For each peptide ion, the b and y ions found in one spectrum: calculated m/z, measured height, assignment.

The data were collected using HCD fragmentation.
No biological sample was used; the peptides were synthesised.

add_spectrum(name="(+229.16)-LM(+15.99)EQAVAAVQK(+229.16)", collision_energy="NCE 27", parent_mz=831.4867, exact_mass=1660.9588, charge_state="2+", mz=[343.254, 376.276, 490.290, 504.334, 603.403, 619.332, 674.440, 745.477, 747.391, 818.428, 844.545, 915.582, 917.496, 988.534, 1043.641, 1059.571, 1158.639, 1172.684, 1286.698, 1319.719], intensity=[550, 810, 230, 710, 400, 220, 430, 1000, 200, 360, 350, 290, 440, 240, 280, 300, 320, 150, 270, 190], ion=["b1", "y1", "b2", "y2", "y3", "b3", "y4", "y5", "b4", "b5", "y6", "y7", "b6", "b7", "y8", "b8", "b9", "y9", "b10", "y10"])

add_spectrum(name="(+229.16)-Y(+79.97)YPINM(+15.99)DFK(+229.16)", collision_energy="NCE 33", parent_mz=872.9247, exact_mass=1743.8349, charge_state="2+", mz=[376.276, 473.200, 523.344, 555.297, 636.263, 636.828, 638.371, 733.316, 785.406, 846.400, 899.449, 960.443, 1107.478, 1109.586, 1222.505, 1272.650, 1369.574], intensity=[360, 630, 1000, 40, 640, 60, 140, 60, 50, 300, 120, 140, 10, 190, 130, 60, 30], ion=["y1", "b1", "y2", "y7^2", "b2", "y8^2", "y3", "b3", "y4", "b4", "y5", "b5", "b6", "y7", "b7", "y8", "b8"])

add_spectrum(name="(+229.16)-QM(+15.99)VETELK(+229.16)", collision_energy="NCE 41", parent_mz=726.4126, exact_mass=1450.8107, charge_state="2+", mz=[358.229, 376.276, 489.360, 505.264, 604.333, 618.402, 719.450, 733.375, 848.493, 947.561, 963.465, 1076.550, 1094.596], intensity=[1000, 800, 660, 190, 70, 350, 550, 110, 400, 280, 90, 30, 20], ion=["b1", "y1", "y2", "b2", "b3", "y3", "y4", "b4", "y5", "y6", "b6", "b7", "y7"])

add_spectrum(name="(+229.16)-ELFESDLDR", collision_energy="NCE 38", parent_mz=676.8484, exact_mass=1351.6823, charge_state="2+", mz=[175.119, 290.146, 359.213, 403.230, 472.297, 518.257, 605.289, 619.365, 734.332, 748.408, 835.440, 881.400, 950.467, 994.484, 1063.551, 1178.578], intensity=[1000, 50, 480, 580, 290, 30, 130, 180, 30, 130, 40, 50, 230, 70, 10, 50], ion=["y1", "y2", "b1", "y3", "b2", "y4", "y5", "b3", "y6", "b4", "b5", "y7", "b6", "y8", "b7", "b8"])

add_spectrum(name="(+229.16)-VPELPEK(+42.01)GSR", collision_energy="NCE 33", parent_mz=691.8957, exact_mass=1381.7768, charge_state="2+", mz=[175.119, 319.172, 329.239, 358.190, 489.278, 527.780, 555.334, 668.418, 715.373, 828.457, 894.513, 957.500, 1054.553, 1064.619], intensity=[50, 20, 850, 10, 120, 30, 100, 110, 130, 130, 60, 30, 1000, 10], ion=["y1", "y3", "b1", "y6^2", "y4", "y9^2", "b3", "b4", "y6", "y7", "b6", "y8", "y9", "b7"])

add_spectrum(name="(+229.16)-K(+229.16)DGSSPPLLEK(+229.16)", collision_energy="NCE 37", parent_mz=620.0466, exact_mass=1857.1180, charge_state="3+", mz=[294.218, 351.731, 376.276, 380.242, 414.773, 423.758, 463.300, 467.274, 505.318, 515.800, 550.332, 564.327, 587.428, 618.402, 620.869, 677.411, 702.455, 731.486, 741.932, 828.539, 846.509, 925.592, 933.541, 1012.624, 1099.656, 1156.677, 1240.730, 1271.704, 1353.814, 1482.857], intensity=[40, 630, 440, 120, 210, 290, 1000, 850, 560, 300, 100, 190, 60, 620, 450, 180, 110, 280, 140, 830, 170, 420, 380, 60, 20, 130, 40, 30, 20, 20], ion=["b1^2", "b2^2", "y1", "b3^2", "y5^2", "b4^2", "y6^2", "b5^2", "y2", "b6^2", "y8^2", "b7^2", "b1", "y3", "b8^2", "b9^2", "b2", "y4", "b10^2", "y5", "b4", "y6", "b5", "y7", "y8", "y9", "b8", "y10", "b9", "b10"])

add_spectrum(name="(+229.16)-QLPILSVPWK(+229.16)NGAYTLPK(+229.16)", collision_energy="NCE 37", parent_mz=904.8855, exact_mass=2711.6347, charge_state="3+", mz=[358.229, 376.276, 471.313, 473.328, 568.366, 586.413, 681.450, 687.460, 725.445, 794.534, 811.016, 850.524, 867.011, 868.037, 881.566, 896.548, 916.545, 921.561, 932.066, 960.061, 978.582, 980.634, 1016.603, 1064.122, 1092.625, 1120.664, 1121.672, 1178.214, 1449.883, 1733.015], intensity=[1000, 220, 898, 983, 34, 102, 169, 102, 68, 119, 68, 85, 559, 153, 220, 68, 85, 34, 51, 119, 68, 119, 85, 85, 102, 68, 186, 34, 34, 34], ion=["b1", "y1", "b2", "y2", "b3", "y3", "b4", "y4", "y9^2", "b5", "b10^2", "y5", "y11^2", "b11^2", "b6", "b12^2", "y12^2", "y6", "b13^2", "y13^2", "y7", "b7", "y14^2", "b15^2", "y8", "b16^2", "y16^2", "y17^2", "y9", "y11"])

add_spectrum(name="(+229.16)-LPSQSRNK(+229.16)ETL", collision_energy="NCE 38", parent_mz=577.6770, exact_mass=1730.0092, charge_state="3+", mz=[343.254, 449.769, 527.339, 655.398, 694.888, 833.493], intensity=[833, 83, 167, 83, 1000, 83], ion=["b1", "b6^2", "b3", "b4", "y10^2", "y5"])